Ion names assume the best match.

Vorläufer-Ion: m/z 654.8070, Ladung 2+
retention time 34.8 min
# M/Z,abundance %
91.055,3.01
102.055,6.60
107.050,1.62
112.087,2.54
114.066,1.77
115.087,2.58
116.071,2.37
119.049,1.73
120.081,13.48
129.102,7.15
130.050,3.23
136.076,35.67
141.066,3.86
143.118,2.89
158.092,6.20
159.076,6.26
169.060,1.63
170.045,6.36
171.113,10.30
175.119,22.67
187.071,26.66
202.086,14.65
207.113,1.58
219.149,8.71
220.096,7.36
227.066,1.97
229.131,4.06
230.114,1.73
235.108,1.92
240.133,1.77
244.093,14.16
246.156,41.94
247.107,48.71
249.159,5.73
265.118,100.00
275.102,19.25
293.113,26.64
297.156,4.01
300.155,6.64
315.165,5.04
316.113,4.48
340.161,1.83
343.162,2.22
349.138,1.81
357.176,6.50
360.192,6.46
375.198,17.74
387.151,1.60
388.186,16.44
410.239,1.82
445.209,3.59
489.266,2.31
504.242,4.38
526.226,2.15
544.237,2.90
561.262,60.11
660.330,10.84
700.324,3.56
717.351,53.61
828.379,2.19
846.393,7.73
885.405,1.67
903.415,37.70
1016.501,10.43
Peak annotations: 175.119 = y1; 246.156 = y2; 375.198 = y3; 504.242 = y4; 561.262 = y5; 660.330 = y6; 717.351 = y7; 846.393 = y8; 903.415 = y9; 1016.501 = y10; 293.113 = b2; 158.092 = y1-NH3; 229.131 = y2-NH3; 544.237 = y5-NH3; 700.324 = y7-NH3; 828.379 = y8-H2O; 885.405 = y9-H2O; 275.102 = b2-H2O; 388.186 = b3-H2O; 445.209 = b4-H2O; 102.055 = a1; 265.118 = a2; 143.118 = internal LG-CO; 159.076 = internal GE-CO; 169.060 = internal GE-H2O; 171.113 = internal LG; 187.071 = internal GE; 244.093 = internal GEG; 300.155 = internal LGE; 316.113 = internal GEE; 343.162 = internal GEGV; 357.176 = internal LGEG; 387.151 = internal GEEA; 112.087 = R-NH3 immonium; 136.076 = Y immonium
Ranking:
1. EYLGEGVGEEAR [99%]
Chemical formula: C55H85N15O22; Share of listed intensity explained: 78%; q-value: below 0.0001; From protein: Glutamyl-tRNA(Gln) amidotransferase subunit A (gatA, A0A0B6ATW1); Residues the ladder does not order: E1-Y2

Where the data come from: Origin (species): Priestia megaterium NBRC 15308 = ATCC 14581. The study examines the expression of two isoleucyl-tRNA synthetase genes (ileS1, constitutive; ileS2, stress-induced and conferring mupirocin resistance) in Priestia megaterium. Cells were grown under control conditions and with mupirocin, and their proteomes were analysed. Conditions of this sample: strain: NBRC 15308 (ATCC 14581). Cleaved with trypsin. For these measurements the instrument was Q Exactive.